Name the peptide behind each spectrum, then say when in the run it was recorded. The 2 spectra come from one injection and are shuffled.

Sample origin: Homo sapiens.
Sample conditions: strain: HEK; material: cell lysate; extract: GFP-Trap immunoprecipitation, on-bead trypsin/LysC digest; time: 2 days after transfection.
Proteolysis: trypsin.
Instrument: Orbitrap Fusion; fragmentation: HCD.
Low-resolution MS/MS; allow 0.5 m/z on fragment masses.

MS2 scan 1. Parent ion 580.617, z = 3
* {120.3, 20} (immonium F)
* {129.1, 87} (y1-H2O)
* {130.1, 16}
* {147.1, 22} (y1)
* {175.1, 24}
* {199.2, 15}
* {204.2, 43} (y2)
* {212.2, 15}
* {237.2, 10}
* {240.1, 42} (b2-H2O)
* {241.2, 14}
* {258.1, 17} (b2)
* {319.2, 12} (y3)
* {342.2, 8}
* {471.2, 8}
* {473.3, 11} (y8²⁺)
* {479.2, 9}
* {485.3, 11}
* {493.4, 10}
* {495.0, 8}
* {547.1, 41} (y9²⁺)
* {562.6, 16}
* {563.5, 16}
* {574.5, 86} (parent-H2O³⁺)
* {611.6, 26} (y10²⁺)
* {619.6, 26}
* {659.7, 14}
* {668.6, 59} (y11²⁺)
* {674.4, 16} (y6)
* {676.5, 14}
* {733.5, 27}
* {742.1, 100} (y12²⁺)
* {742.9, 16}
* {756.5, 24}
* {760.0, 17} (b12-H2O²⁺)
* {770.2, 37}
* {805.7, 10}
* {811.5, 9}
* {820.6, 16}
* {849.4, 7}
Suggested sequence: EQFNEFRDLNKDGK, probability 0.99
Eluted at 18.6 min

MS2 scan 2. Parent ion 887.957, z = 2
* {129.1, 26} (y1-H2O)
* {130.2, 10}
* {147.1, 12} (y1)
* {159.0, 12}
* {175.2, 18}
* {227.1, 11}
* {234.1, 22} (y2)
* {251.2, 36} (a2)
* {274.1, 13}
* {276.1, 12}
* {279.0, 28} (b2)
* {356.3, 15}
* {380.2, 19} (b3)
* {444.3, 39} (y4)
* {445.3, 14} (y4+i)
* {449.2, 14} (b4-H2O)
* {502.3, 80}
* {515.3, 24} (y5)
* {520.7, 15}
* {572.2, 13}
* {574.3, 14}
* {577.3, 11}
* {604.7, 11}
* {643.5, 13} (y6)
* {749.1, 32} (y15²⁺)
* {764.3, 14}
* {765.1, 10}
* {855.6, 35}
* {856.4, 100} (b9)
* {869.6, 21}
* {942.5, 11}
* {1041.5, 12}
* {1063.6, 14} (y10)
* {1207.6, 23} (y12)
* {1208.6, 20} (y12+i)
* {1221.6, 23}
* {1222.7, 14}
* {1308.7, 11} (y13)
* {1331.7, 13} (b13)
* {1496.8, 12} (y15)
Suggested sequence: MFTSTGSSGLYKAPLSK, probability 0.99
Eluted at 39.1 min